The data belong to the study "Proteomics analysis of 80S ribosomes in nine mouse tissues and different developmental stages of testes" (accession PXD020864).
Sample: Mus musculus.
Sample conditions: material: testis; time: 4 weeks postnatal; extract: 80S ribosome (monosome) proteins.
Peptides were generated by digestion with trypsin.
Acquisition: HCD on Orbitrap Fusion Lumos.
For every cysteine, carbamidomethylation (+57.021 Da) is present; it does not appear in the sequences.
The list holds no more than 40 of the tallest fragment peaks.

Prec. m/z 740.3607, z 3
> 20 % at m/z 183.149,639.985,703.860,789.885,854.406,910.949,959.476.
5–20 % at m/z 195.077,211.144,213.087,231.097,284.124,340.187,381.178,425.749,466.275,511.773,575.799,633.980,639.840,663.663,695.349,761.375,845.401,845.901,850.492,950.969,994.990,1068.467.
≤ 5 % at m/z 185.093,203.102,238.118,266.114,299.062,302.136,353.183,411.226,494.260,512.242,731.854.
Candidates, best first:
* ETAPLEGDQQQGDERVPPPR (confidence 99%)
PTMs: none | Calculated mass: 2218.0614 Da | Share of listed intensity explained: 93% | Precursor neutral mass: 2218.060 Da | Order not fixed by the main ion series: E1-T2, G12-D13, E14-V16, P17-R20
Fragment ions: 959.476: y17²⁺, 639.985: y17³⁺, 789.885: y14²⁺, 854.406: y15²⁺, 910.949: y16²⁺, 703.860: y12²⁺, 183.149: int PL-CO, 466.275: y4, 213.087: b2-H2O, 425.749: y7²⁺, 994.990: y18²⁺, 340.187: int PLE, 663.663: y18³⁺, 211.144: int PL, 284.124: b3-H2O, 845.901: y15-NH3²⁺, 845.401: y15-H2O²⁺, 761.375: y13²⁺, 850.492: y7, 381.178: b4-H2O, 950.969: y17-NH3²⁺, 695.349: y12-NH3²⁺, 511.773: y9²⁺, 231.097: b2, 575.799: y10²⁺, 203.102: a2, 494.260: b5-H2O, 411.226: int APLE, 302.136: b3